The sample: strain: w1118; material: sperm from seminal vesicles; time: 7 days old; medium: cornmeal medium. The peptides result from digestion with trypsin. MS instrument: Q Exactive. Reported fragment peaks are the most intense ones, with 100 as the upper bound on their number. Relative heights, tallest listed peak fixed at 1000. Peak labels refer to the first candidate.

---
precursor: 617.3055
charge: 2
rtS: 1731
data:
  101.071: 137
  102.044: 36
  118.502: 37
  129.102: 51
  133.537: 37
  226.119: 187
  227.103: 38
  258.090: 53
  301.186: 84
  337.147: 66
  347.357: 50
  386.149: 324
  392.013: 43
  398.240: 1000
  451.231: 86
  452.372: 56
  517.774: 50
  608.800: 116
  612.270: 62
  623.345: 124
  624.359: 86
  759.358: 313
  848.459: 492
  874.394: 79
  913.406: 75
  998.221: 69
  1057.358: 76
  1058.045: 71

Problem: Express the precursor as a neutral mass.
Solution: 1232.596 Da, calculated as (m/z − 1.00728) × 2.

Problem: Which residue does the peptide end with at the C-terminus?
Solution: The residue is lysine (K).

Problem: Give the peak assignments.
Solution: {"y3 +PGK": 301.186, "y4 +P": 398.240, "y6 +PQ": 623.345, "y8 +PQ": 848.459, "b2 +C[Carbamidomethyl]P": 258.090, "b3 +Q": 386.149, "y1-H2O": 129.102, "int(PQ)": 226.119, "int(PQPQ)": 451.231, "imm(Q)": 101.071}

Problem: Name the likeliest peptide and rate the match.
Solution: C[Carbamidomethyl]PQPQPQPPGK (very strong)

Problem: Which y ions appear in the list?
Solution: y3, y4, y6 and y8.

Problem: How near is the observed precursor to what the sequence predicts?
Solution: The theoretical m/z is 617.3059, which gives an error of -0.6 ppm.